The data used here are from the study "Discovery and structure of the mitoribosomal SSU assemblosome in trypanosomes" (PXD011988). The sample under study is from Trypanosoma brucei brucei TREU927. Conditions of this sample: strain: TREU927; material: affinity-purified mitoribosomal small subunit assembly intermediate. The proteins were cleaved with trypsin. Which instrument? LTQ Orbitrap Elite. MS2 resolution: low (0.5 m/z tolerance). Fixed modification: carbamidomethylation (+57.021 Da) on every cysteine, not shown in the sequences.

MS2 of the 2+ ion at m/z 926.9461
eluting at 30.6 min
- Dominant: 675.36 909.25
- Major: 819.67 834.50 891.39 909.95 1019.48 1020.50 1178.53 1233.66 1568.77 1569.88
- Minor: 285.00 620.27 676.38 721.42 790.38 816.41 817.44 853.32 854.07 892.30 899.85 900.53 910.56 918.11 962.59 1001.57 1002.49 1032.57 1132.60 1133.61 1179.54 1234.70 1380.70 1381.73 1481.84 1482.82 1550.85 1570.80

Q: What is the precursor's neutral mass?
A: Multiplying (m/z − 1.00728) by 2 gives a neutral mass of 1851.878 Da.

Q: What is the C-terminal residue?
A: Arginine [R].

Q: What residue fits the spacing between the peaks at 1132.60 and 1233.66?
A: Gap 101.06: threonine (T), residue mass 101.05.

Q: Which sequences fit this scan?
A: FHSTFTIQTDGSLNER - confident

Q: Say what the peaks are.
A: 675.36 = y6; 790.38 = y7; 891.39 = y8; 1019.48 = y9; 1132.60 = y10; 1233.66 = y11; 1380.70 = y12; 1481.84 = y13; 1568.77 = y14; 853.32 = y15^2; 285.00 = b2; 620.27 = b5; 721.42 = b6; 834.50 = b7; 962.59 = b8; 1178.53 = b10; 1001.57 = y9-H2O; 1550.85 = y14-H2O; 816.41 = b7-H2O; 918.11 = precursor-H2O^2; 676.38 = y6 M+1; 817.44 = b7-H2O M+1; 892.30 = y8 M+1; 1020.50 = y9 M+1; 1133.61 = y10 M+1; 1179.54 = b10 M+1; 1234.70 = y11 M+1; 1381.73 = y12 M+1; 1482.82 = y13 M+1; 1569.88 = y14 M+1